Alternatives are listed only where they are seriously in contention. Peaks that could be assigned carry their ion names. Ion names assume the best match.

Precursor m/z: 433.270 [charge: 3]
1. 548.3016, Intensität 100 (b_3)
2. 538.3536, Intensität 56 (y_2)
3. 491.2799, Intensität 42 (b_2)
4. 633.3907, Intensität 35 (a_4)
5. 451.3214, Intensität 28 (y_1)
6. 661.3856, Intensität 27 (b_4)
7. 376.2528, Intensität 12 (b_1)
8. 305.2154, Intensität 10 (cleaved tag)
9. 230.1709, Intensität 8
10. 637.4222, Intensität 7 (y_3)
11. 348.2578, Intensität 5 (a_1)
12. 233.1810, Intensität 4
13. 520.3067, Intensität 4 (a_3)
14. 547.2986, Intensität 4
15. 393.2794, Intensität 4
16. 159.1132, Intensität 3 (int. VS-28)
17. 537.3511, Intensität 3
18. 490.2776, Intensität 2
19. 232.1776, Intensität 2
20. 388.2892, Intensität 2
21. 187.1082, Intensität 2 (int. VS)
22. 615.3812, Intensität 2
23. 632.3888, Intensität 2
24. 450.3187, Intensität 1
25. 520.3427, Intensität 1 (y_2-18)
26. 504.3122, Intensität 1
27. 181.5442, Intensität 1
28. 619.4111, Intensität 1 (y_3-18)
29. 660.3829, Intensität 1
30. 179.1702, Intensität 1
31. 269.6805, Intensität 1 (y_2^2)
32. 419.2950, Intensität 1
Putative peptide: (+304.21)-ADGIVSK(+304.21)
Confidence: 99%
Formula: C45[13C]14H102N10[15N]4O17
Monoisotopic mass: 1296.7898 Da
Matched intensity: 89%
Bond coverage: 6 of 6
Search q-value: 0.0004
Neutral mass: 1296.788 Da
Residues whose order the peaks leave open: none

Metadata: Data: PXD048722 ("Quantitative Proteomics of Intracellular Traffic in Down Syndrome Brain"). Origin (species): Mus musculus. Enzymatic digestion was performed using trypsin. The experiment used Orbitrap Fusion as its mass spectrometer.